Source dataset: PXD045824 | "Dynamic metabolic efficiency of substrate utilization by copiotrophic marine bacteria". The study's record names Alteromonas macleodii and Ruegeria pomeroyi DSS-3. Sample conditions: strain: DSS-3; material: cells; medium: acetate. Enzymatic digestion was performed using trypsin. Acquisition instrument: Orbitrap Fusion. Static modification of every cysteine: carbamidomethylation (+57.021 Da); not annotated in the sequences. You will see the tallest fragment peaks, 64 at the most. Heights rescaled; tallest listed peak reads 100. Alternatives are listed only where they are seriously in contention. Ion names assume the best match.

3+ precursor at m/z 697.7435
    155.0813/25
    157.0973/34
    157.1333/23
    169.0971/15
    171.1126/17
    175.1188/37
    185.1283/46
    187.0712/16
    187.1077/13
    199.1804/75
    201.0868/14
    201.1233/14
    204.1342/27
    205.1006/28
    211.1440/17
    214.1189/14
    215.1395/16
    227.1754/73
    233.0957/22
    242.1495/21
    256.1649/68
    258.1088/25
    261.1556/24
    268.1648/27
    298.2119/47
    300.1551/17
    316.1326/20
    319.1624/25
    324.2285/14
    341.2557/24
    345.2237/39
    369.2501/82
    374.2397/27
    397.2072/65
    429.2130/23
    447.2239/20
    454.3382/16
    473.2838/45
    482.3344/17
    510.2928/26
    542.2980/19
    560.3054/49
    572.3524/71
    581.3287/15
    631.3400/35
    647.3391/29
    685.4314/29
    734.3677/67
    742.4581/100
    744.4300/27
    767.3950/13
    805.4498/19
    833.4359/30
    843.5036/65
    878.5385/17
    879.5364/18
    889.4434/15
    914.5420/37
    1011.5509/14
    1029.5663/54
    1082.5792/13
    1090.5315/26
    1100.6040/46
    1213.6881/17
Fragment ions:
175.1188 y1
345.2237 y3
473.2838 y4
572.3524 y5
685.4314 y6
742.4581 y7
843.5036 y8
914.5420 y9
1029.5663 y10
1100.6040 y11
1213.6881 y12
805.4498 y16 2+
227.1754 b2
298.2119 b3
369.2501 b4
482.3344 b5
878.5385 b9
1011.5509 y10-H2O
542.2980 y11-NH3 2+
199.1804 a2
341.2557 a4
454.3382 a5
155.0813 internal PG
157.1333 internal LA-CO
171.1126 internal GL
185.1283 internal LA
187.0712 internal AD
211.1440 internal LP
256.1649 internal LAA
258.1088 internal ADA
268.1648 internal LPG
300.1551 internal GLE
397.2072 internal PGLE
510.2928 internal PGLEI
581.3287 internal PGLEIA
879.5364 b9 isotope
Candidate peptides:
* LLAALPGLEIADATGLVQGLR, 99%
Elemental formula: C94H163N25O28 | Calculated mass: 2090.2099 Da | Precursor error: -0.6 ppm | Protein: Metallopeptidase, family M24 (SPO2440, Q5LQP8) | Residues: 134-154
Probable second peptide in the scan: TMTLLLQSLGAEVSSLQDGK, 3+, precursor 697.70. Ions: y2 204.1342, b2 233.0957, y3 319.1624, b4 447.2239, y5 560.3054, y6 647.3391, y7 734.3677, y8 833.4359, y11 1090.5315